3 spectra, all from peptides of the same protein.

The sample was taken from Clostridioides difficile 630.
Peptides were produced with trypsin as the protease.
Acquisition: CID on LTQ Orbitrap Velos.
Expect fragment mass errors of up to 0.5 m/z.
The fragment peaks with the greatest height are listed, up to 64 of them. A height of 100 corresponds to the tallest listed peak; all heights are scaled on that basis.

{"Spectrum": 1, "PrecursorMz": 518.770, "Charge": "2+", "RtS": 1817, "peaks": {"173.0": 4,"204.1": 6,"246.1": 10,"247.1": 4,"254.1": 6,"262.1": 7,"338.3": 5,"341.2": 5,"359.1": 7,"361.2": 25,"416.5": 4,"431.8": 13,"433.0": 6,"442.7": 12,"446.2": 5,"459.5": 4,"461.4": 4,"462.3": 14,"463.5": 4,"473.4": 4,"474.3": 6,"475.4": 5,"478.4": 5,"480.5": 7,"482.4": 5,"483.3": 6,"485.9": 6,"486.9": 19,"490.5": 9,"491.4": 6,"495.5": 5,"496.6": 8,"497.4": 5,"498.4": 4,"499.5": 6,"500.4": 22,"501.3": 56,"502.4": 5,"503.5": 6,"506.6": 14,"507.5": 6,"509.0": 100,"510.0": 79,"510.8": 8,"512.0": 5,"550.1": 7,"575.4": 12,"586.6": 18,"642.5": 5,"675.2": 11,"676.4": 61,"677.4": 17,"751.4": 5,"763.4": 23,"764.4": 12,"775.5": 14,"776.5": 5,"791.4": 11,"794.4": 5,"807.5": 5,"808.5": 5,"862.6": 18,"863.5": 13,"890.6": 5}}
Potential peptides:
- M[Oxidation]NVTLTDVK - 0.99
Peak assignments:
676.4: y6
361.2: b3 or y3
763.4: a7
677.4: y6 iso1
462.3: y4
775.5: y7
575.4: y5
791.4: b7
246.1: y2
262.1: b2
890.6: b8
776.5: y7 iso1
463.5: y4 iso1

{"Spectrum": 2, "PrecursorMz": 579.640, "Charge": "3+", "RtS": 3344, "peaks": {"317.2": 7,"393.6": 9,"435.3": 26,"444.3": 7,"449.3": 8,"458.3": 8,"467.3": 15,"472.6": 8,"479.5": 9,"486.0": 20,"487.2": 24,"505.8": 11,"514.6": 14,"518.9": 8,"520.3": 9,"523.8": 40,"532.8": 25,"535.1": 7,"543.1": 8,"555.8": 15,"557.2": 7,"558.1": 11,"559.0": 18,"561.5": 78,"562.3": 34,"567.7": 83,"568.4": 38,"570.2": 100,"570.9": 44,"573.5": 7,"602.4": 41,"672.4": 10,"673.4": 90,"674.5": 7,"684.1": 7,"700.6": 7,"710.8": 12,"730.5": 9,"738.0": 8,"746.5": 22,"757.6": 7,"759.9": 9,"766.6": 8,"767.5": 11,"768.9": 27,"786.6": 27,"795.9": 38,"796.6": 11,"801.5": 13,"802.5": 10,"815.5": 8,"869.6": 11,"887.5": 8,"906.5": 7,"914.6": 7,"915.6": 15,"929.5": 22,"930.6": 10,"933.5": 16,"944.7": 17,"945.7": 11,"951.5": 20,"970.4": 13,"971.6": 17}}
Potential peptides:
- VTTAFNDTTIADGIAVK - 0.99
Peak assignments:
673.4: y7
602.4: y6
523.8: b10-H2O^2
795.9: b16^2
568.4: b11^2
768.9: y15^2
532.8: b10^2
487.2: y5
746.5: b15^2
951.5: b9
971.6: y10-NH3
933.5: b9-H2O
467.3: b9-H2O^2
710.8: b14^2
869.6: y9-H2O
520.3: b5
887.5: y9
674.5: y7 iso1
444.3: y9^2
317.2: y3

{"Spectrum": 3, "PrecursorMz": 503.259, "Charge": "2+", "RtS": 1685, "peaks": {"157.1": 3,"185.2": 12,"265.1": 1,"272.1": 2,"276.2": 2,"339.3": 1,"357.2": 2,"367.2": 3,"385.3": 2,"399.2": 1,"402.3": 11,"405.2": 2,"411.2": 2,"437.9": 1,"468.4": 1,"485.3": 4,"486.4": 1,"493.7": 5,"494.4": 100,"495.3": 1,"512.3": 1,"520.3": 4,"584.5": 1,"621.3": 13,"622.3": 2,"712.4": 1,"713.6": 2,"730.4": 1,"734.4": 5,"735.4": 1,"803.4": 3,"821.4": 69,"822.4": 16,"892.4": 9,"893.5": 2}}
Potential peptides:
- IASLTDEEK - 0.99
Peak assignments:
494.4: prec-H2O^2
821.4: y7
822.4: y7 iso1
621.3: y5
185.2: b2
402.3: y7-H2O^2
892.4: y8
734.4: y6
520.3: y4
157.1: a2
367.2: b4-H2O
803.4: y7-H2O
411.2: y7^2
272.1: b3
893.5: y8 iso1
622.3: y5 iso1
385.3: b4
405.2: y3
276.2: y2
712.4: b7-H2O
730.4: b7
468.4: b5-H2O
735.4: y6 iso1

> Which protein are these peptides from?
L-threonine dehydratase catabolic TdcB (tdcB, Q182J9).

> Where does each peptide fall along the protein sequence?
MNVTLTDVK (2-10), IASLTDEEK (61-69), VTTAFNDTTIADGIAVK (221-237).

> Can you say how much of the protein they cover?
Coverage = 35/405 residues = 9%.